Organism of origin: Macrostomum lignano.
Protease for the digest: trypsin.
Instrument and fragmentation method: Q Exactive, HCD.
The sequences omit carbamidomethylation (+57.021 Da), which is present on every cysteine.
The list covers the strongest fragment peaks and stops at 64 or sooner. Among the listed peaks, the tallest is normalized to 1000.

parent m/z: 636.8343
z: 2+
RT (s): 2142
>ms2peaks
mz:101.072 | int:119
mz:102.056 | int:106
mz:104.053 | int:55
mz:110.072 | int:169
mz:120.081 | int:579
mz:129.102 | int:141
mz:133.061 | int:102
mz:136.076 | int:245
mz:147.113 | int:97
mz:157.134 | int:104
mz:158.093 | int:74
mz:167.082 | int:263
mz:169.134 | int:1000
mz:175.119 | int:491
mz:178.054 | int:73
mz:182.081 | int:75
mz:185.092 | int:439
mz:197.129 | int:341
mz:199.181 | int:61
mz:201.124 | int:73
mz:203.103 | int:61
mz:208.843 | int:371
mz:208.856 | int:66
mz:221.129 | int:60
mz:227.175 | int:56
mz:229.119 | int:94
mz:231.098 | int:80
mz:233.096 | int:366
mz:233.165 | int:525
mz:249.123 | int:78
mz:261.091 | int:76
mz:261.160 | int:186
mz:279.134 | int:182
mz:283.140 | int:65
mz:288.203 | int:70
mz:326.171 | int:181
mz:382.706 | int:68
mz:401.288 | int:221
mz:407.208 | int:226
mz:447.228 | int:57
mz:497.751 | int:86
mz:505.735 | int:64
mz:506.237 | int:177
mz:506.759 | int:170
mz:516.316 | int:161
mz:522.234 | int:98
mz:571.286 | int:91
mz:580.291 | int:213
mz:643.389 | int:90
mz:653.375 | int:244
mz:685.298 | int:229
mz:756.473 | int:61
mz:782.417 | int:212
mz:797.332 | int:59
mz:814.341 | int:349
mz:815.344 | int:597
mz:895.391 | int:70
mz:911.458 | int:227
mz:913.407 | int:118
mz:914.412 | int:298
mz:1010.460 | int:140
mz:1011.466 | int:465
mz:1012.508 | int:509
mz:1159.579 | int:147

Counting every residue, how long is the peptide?
Residue count: 10.

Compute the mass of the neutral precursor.
1271.654 Da, from (m/z − 1.00728) × 2.

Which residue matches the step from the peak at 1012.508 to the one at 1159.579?
For a gap of 147.071, the match is phenylalanine (F), with residue mass 147.068.

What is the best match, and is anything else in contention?
IFTEEHDLLR
Assignment confidence: firm, 99%

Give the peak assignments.
m/z 175.119: y_1
m/z 288.203: y_2
m/z 401.288: y_3
m/z 516.316: y_4
m/z 653.375: y_5
m/z 782.417: y_6
m/z 911.458: y_7
m/z 1012.508: y_8
m/z 506.759: y_8(2+)
m/z 1159.579: y_9
m/z 580.291: y_9(2+)
m/z 261.160: b_2
m/z 158.093: y_1-NH3
m/z 382.706: y_6-H2O(2+)
m/z 447.228: y_7-H2O(2+)
m/z 497.751: y_8-H2O(2+)
m/z 571.286: y_9-H2O(2+)
m/z 233.165: a_2
m/z 102.056: imm E
m/z 110.072: imm H
m/z 120.081: imm F

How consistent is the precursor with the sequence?
Theory gives m/z 636.8328; the error is then +2.4 ppm.